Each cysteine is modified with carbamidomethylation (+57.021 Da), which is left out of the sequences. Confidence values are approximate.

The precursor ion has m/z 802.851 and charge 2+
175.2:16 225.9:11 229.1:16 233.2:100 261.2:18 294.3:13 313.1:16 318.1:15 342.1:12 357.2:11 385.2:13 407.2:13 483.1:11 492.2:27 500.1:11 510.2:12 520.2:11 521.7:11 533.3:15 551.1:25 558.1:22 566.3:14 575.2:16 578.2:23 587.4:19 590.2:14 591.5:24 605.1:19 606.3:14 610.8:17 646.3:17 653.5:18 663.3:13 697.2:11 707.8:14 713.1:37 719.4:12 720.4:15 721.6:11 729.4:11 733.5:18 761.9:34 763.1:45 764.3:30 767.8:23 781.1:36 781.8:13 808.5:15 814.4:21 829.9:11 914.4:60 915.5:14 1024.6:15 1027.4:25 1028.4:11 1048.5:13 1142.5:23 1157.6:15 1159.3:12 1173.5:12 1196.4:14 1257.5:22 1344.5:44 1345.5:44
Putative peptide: FISDDISYGDTEDK (confidence 0.99)
Modified residues: none
Calculated mass: 1603.6890 Da
Intensity explained: 37%
Bonds covered: 7 of 13
From protein: HetZ-related protein 2 (Tery_0172, Q11A10)
Residues: 192-205
Organism: Trichodesmium erythraeum
Residues whose order the peaks leave open: S7-D10, T11-K14
Ion assignments: {"a2": 233.2, "b2": 261.2, "y4": 492.2, "b5": 578.2, "y5-NH3": 590.2, "y6-H2O": 646.3, "a6": 663.3, "y13 2+": 729.4, "y8": 914.4, "y8 13C": 915.5, "y9": 1027.4, "y9 13C": 1028.4, "y10": 1142.5, "b11-H2O": 1196.4, "y11": 1257.5, "y12": 1344.5, "y12 13C": 1345.5}

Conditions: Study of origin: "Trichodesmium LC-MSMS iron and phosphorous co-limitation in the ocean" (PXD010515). The sample analysed here came from Trichodesmium erythraeum IMS101. Recorded for this sample: strain: IMS101. Proteins were digested with trypsin. MS instrument: Orbitrap Fusion. Fragment m/z values are accurate only to about 0.5.